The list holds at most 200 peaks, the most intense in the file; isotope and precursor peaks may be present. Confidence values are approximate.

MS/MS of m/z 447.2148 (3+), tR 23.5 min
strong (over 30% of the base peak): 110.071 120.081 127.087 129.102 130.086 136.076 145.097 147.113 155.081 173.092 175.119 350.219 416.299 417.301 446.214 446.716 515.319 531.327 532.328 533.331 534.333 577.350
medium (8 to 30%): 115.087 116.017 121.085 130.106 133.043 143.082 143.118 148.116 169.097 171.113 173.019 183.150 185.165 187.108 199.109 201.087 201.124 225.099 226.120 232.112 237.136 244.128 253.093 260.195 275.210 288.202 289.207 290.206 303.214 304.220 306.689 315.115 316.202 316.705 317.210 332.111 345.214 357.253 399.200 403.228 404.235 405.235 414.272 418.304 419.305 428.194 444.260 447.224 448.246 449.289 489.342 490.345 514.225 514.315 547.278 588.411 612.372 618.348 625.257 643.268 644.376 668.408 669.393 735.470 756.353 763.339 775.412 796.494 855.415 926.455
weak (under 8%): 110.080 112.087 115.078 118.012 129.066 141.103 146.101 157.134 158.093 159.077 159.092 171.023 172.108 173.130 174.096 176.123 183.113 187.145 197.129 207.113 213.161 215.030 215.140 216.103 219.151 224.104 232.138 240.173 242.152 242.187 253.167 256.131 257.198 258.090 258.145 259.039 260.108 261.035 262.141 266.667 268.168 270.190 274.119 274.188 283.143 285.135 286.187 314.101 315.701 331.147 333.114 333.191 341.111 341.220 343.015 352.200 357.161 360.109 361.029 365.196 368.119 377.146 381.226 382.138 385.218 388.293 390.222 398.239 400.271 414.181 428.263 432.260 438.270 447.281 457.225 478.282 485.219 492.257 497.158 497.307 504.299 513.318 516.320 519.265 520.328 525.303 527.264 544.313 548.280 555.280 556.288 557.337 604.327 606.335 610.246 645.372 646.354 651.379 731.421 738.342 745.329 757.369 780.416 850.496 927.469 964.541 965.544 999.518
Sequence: GPC(cam)VAVLEDHDK (very strong)
Modifications: carbamidomethylation on C3 | Molecular formula: C56H90N16O20S | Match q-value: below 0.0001 | Protein's organism: Homo sapiens | Measured neutral mass: 1338.623 Da
Explained peaks: y1 +K 147.11 | y2 +D 262.14 | y3 +H 399.20 | y4 +D 514.23 | y5 +E 643.27 | y6 +L 756.35 | y7 +V 855.42 | y8 +A 926.46 | b2 +GP 155.08 | b3 +C(cam) 315.12 | b4 +V 414.18 | b5 +A 485.22 | y1-18 129.10 | y1-17 130.09 | y2-18 244.13 | y5-18 625.26 | y6-18 738.34 | a2 127.09 | a5 457.23 | internal PC(cam)V 357.16 | internal DHD 368.12 | internal EDH 382.14 | internal PC(cam)VA 428.19 | internal PC(cam)VAV 527.26 | immonium H 110.07 | immonium C(cam) 133.04 | y1-18+i 130.11 | y1+i 148.12
Probable co-eluting peptide: TAAENDFVTLKK (3+, m/z 446.24): b2 173.09 | y2 275.21 | y3 388.29 | y4 489.34 | y5 588.41 | y8 964.54

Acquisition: Organism of origin: Homo sapiens. Sample conditions: strain: U2OS; material: cells; genotype: TMEM55B wild type-GFP expression (adenovirus); treatment: sodium arsenite; dose: 300 µM; time: 2 h; extract: GFP pull-down, gel band, chymotrypsin digest. Acquisition details: instrument Orbitrap Fusion Lumos, fragmentation HCD.